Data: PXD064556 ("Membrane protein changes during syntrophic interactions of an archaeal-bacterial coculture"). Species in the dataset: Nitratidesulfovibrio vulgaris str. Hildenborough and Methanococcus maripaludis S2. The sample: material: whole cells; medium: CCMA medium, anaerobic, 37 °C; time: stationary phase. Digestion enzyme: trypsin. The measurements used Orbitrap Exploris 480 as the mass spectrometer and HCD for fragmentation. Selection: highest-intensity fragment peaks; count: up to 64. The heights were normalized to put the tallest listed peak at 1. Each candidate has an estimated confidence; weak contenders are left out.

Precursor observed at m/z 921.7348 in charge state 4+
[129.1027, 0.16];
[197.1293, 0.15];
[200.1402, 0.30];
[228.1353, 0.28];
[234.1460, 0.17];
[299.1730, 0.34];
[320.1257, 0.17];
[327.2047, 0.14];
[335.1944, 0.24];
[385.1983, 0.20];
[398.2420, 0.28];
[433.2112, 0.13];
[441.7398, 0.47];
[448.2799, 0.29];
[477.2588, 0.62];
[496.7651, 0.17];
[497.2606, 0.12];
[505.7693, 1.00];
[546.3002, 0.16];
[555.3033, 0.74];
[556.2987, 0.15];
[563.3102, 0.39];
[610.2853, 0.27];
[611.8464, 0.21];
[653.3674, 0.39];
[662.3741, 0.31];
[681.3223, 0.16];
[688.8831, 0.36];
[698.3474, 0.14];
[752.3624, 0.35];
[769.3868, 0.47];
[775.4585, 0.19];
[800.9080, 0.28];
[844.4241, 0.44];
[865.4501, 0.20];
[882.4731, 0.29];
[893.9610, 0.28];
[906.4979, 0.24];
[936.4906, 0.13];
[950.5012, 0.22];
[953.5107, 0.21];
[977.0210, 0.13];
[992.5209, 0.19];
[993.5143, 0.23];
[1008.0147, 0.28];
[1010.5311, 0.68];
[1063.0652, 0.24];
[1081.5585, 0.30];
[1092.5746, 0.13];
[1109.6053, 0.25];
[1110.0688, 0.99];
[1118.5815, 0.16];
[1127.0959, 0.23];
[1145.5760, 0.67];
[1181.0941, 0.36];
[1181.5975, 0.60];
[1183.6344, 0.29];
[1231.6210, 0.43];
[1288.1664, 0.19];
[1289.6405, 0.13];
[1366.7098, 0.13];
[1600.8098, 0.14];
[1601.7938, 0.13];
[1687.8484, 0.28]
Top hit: QVVDNAAALAGVLTAAGFDLVSGGTDNHLMLVDLTSK (99%)
Calculated monoisotopic mass: 3682.8876 Da | Mass error: +6.1 ppm | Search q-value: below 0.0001 | Protein match: Serine hydroxymethyltransferase (glyA, Q72CT0) | Organism: Nitratidesulfovibrio vulgaris | Order not shown by the fragments: Q1-V2, D4-A7, G23-L29, S36-K37
Fragment matches:
[129.1027, 0.16] y1-H2O;
[197.1293, 0.15] n/a;
[200.1402, 0.30] a2;
[228.1353, 0.28] b2;
[234.1460, 0.17] y2;
[299.1730, 0.34] n/a;
[320.1257, 0.17] GFD internal;
[327.2047, 0.14] b3;
[335.1944, 0.24] y3;
[385.1983, 0.20] n/a;
[398.2420, 0.28] n/a;
[433.2112, 0.13] GFDL internal;
[441.7398, 0.47] n/a;
[448.2799, 0.29] y4;
[477.2588, 0.62] n/a;
[496.7651, 0.17] n/a;
[497.2606, 0.12] n/a;
[505.7693, 1.00] n/a;
[546.3002, 0.16] n/a;
[555.3033, 0.74] n/a;
[556.2987, 0.15] n/a;
[563.3102, 0.39] y5;
[610.2853, 0.27] b6-NH3;
[611.8464, 0.21] n/a;
[653.3674, 0.39] n/a;
[662.3741, 0.31] y6;
[681.3223, 0.16] b7-NH3;
[688.8831, 0.36] n/a;
[698.3474, 0.14] b7;
[752.3624, 0.35] b8-NH3;
[769.3868, 0.47] b8;
[775.4585, 0.19] y7;
[800.9080, 0.28] y15++;
[844.4241, 0.44] y16++;
[865.4501, 0.20] b9-NH3;
[882.4731, 0.29] b9;
[893.9610, 0.28] y17++;
[906.4979, 0.24] y8;
[936.4906, 0.13] b10-NH3;
[950.5012, 0.22] y18++;
[953.5107, 0.21] b10;
[977.0210, 0.13] n/a;
[992.5209, 0.19] b11-H2O;
[993.5143, 0.23] b11-NH3;
[1008.0147, 0.28] y19++;
[1010.5311, 0.68] b11;
[1063.0652, 0.24] n/a;
[1081.5585, 0.30] y20++;
[1092.5746, 0.13] b12-NH3;
[1109.6053, 0.25] b12;
[1110.0688, 0.99] y21++;
[1118.5815, 0.16] n/a;
[1127.0959, 0.23] n/a;
[1145.5760, 0.67] y22++;
[1181.0941, 0.36] y23++;
[1181.5975, 0.60] y23++ 13C;
[1183.6344, 0.29] n/a;
[1231.6210, 0.43] y24++;
[1288.1664, 0.19] y25++;
[1289.6405, 0.13] n/a;
[1366.7098, 0.13] n/a;
[1600.8098, 0.14] y15;
[1601.7938, 0.13] n/a;
[1687.8484, 0.28] y16